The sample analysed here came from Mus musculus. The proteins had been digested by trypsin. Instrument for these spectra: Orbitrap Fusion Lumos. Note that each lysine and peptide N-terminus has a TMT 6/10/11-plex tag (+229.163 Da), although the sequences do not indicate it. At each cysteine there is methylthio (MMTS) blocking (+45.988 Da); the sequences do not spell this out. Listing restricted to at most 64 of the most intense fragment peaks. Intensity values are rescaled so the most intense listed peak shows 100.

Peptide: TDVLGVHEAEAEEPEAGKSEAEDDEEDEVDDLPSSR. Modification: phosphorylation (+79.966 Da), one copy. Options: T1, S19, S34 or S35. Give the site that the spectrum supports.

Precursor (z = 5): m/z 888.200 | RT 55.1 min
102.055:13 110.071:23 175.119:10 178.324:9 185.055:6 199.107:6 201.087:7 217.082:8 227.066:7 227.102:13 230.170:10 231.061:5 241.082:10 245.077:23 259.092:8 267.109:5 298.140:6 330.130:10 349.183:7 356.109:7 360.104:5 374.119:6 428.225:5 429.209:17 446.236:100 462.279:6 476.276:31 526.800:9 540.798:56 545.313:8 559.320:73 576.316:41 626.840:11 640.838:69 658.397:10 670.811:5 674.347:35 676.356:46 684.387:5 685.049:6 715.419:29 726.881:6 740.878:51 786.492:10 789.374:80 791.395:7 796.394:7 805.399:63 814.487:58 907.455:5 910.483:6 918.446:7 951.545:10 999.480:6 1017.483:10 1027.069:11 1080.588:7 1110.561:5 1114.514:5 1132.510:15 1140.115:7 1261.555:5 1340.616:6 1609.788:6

The answer is S19, corresponding to TDVLGVHEAEAEEPEAGKS(ph)EAEDDEEDEVDDLPSSR. The evidence from y5 at 559.320, y6 at 674.347 and y7 at 789.374 fits S19 and not S34. Localization to S19 is in line with y5 at 559.320, y6 at 674.347 and y7 at 789.374; localization to S35 is not. It is S19, and not T1, that fits b10^2 at 640.838, b13^2 at 805.399 and b6 at 814.487.

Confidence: almost certain
Fragment annotation:
102.055	Imm-E
110.071	Imm-H
175.119	y1
199.107	internal-EP-CO
201.087	internal-EA
217.082	internal-ED-CO
227.066	internal-ED-H2O
227.102	internal-EP
230.170	intact tag
231.061	internal-DD
241.082	internal-EE-H2O
245.077	internal-ED
259.092	internal-EE
267.109	internal-HE
298.140	internal-PEA
330.130	internal-EAE
349.183	y3
356.109	internal-DEE-H2O
360.104	internal-EDD
374.119	internal-DEE
428.225	y4-H2O
429.209	y4-NH3
476.276	b7^2
540.798	b8^2
545.313	b3
559.320	y5
576.316	b9^2
640.838	b10^2
658.397	b4
674.347	y6
676.356	b11^2
715.419	b5
740.878	b12^2
786.492	a6
789.374	y7
796.394	b13-H2O^2
805.399	b13^2
814.487	b6
918.446	b15^2
951.545	b7
999.480	y9-H2O
1017.483	y9
1080.588	b8
1132.510	y10
1261.555	y11
1609.788	b13